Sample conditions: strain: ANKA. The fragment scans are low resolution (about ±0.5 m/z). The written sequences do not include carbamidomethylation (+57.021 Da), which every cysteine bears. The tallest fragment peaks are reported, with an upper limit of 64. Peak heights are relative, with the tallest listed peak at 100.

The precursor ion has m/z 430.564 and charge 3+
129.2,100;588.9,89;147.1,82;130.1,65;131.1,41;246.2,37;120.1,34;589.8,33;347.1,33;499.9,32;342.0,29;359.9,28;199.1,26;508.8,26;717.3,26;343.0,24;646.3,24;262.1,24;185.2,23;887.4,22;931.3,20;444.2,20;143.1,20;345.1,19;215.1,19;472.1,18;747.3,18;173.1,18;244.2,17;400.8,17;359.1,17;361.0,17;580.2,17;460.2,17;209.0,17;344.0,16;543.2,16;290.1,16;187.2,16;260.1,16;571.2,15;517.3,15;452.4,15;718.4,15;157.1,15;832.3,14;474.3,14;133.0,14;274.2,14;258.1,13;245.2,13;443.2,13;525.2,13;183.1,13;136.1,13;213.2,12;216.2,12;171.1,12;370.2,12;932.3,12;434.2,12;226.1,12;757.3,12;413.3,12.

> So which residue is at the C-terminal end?
K, that is, lysine.

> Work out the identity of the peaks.
mz,ion
147.1,y1 +K
246.2,y2 +V
345.1,y3 +V
474.3,y4 +E
717.3,y6 +KD
359.1,y6 2+
887.4,y8 +GI
444.2,y8 2+
508.8,y9 2+ +E
588.9,y10 2+ +C
274.2,b2 +LC
460.2,b4 +EG
129.2,y1-H2O
499.9,y9-H2O 2+
718.4,y6 M+1

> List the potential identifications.
LCEGIKDEVVK, 99%